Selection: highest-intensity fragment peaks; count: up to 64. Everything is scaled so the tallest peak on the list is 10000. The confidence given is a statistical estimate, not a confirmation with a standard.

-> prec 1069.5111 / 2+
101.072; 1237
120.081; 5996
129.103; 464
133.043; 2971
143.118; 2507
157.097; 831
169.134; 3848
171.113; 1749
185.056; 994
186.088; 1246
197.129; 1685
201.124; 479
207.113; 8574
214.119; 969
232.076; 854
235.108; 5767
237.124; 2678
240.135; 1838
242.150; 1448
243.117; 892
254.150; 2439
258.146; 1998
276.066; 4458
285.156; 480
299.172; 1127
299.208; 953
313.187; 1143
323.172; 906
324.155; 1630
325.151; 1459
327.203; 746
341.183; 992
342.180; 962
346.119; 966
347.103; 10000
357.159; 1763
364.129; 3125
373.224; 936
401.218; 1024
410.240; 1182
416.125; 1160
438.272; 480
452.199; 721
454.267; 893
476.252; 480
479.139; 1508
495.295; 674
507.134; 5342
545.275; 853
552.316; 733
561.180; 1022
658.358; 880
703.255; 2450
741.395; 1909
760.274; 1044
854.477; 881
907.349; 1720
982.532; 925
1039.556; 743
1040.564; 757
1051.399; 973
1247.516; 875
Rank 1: C(cam)DAC(cam)PVGFSGPVLQGVGISFA
Reliability: high
Modifications: carbamidomethylation on C1 and carbamidomethylation on C4 | Chemical formula: C94H144N24O29S2 | Error: +4.9 ppm | Bonds covered: 10 of 20 | Source protein: Thrombospondin-4 (THBS4, F7E0P3) | Location: 350-370 | Species: Equus caballus | Neutral mass: 2137.008 Da
Interpreted peaks: 347.10 [b3]; 120.08 [imm F]; 507.13 [b4]; 276.07 [b2]; 133.04 [a1]; 237.12 [y2]; 703.26 [b6]; 254.15 [internal-PVG]; 258.15 [internal-GIS]; 240.14 [internal-GIS-H2O]; 357.16 [internal-C(cam)PV]; 907.35 [b8]; 324.16 [y3]; 479.14 [a4]; 101.07 [imm Q]; 299.17 [internal-LQG]; 760.27 [b7]; 401.22 [internal-PVGF]; 341.18 [internal-SGPV]; 1051.40 [b10]; 214.12 [internal-GVG]; 342.18 [internal-QGVG]; 1247.52 [b12]; 545.28 [internal-PVGFSG]; 327.20 [internal-GVGI]; 495.30 [internal-PVLQG]; 285.16 [internal-QGV]; 438.27 [internal-PVLQ]; 476.25 [y5-H2O]

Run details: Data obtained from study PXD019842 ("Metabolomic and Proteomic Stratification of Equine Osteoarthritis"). Taxonomy: Equus caballus. Experimental condition: material: synovial fluid; extract: ProteoMiner depleted. Digested with trypsin. Data were collected on Q Exactive.